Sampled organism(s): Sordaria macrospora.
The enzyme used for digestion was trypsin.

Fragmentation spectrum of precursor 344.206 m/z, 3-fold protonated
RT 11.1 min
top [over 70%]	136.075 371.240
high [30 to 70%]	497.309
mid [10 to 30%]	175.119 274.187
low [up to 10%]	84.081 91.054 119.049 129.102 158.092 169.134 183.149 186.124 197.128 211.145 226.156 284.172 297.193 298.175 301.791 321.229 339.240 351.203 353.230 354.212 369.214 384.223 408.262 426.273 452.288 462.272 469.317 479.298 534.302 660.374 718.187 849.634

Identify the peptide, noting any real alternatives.
KPISAYPVR
Reliability: secure

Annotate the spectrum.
{"84.08": "immonium K-NH3", "136.08": "immonium Y", "158.09": "y1-NH3", "169.13": "int. PV-CO", "175.12": "y1", "183.15": "int. PI-CO", "186.12": "y3^2+", "197.13": "int. PV", "211.15": "int. PI", "226.16": "b2", "274.19": "y2", "298.18": "int. PIS", "321.23": "b3-H2O", "339.24": "b3", "353.23": "y3-H2O", "354.21": "y3-NH3", "369.21": "int. PISA", "371.24": "y3", "408.26": "b4-H2O", "426.27": "b4", "469.32": "a5", "479.30": "b5-H2O", "497.31": "b5", "534.30": "y4", "660.37": "b6"}

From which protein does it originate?
Alpha-mannosidase (SMACR_00353, A0A8S8ZHH8), residues 10 to 18.